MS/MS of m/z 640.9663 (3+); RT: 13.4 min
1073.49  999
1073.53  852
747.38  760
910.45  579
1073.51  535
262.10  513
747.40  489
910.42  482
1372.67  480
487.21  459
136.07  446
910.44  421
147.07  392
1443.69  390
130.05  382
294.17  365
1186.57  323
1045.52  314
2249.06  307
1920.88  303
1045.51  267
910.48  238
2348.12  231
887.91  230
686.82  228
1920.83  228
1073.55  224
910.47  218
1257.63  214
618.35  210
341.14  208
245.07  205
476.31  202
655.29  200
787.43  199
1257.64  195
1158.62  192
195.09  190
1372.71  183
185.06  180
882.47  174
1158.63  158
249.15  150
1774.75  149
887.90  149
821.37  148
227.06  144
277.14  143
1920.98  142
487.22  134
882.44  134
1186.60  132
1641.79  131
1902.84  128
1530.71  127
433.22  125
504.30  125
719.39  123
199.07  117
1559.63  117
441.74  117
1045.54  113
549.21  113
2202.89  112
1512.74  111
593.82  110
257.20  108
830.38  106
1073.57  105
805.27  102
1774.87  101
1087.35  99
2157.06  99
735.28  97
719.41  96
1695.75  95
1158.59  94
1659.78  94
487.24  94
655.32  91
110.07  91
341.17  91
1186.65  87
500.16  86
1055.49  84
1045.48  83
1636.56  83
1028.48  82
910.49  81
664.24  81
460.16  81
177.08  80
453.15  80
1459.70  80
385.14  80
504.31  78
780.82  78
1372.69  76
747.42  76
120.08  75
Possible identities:
#1 RHPINEYYIADASEDQ (0.99)
Mods: none; Molecular formula: C83H121N23O30; Precursor error: +6.3 ppm; Explained intensity: 35%; Bonds covered: 13 of 15; Order not fixed by the main ion series: R1-H2, P3-I4
Annotated peaks: y(1) 147.07; y(2) 262.10; y(5) 549.21; y(6) 664.24; y(7) 735.28; b(2) 294.17; b(4) 504.30; b(5) 618.35; b(6) 747.40; b(7) 910.45; b(8) 1073.51; b(9) 1186.60; b(10) 1257.64; b(11) 1372.67; b(12) 1443.69; b(13) 1530.71; b(14) 1659.78; b(14)++ 830.38; b(15)++ 887.90; y(1)-NH3 130.05; y(2)-NH3 245.07; y(4)-H2O 460.16; b(2)-NH3 277.14; b(8)-H2O 1055.49; b(13)-H2O 1512.74; b(14)-H2O 1641.79; a(4) 476.31; a(6) 719.39; H immonium 110.07; Y immonium 136.07

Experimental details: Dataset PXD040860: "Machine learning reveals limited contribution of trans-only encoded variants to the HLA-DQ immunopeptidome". Sample species: Homo sapiens. Sample conditions: run type: fraction series; strain: IHW09084; material: HLA-homozygous B lymphoblastoid cells; medium: RPMI with 15% fetal bovine serum and sodium pyruvate; extract: HLA-DQ-bound peptides (SPVL3 antibody affinity eluate); fraction: RP-HPLC fraction 19. Sample preparation did not include digestion with a protease. Note that the instrument was TripleTOF 5600.